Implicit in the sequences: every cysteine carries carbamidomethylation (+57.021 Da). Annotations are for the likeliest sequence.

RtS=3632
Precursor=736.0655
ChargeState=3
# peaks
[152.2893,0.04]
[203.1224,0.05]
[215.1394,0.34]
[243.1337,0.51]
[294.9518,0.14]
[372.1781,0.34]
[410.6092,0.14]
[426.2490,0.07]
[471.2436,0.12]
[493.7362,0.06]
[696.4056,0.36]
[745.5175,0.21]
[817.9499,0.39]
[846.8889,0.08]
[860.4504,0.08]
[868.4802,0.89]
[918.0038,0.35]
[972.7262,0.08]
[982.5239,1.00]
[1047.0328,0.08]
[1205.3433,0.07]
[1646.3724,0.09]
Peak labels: y12 2+ at 696.4056, y14 2+ +NE at 817.9499, y15 2+ +T at 868.4802, y16 2+ +V at 918.0038, y17 2+ +E at 982.5239, y18 2+ +E at 1047.0328, b2 +LE at 243.1337, b3 +E at 372.1781, b4 +V at 471.2436, a2 at 215.1394
Possible sequences:
* LEEVTNESGYVDVLTLLRR, 0.90
PTMs: none | Formula: C96H160N26O33 | Monoisotopic mass: 2205.1641 Da | Precursor mass error: +4.8 ppm | Bonds covered: 6 of 18 | Protein: Aromatase (CYP19A1, P11511)

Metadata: Source species: Homo sapiens. Enzyme: trypsin. The data were collected using HCD fragmentation.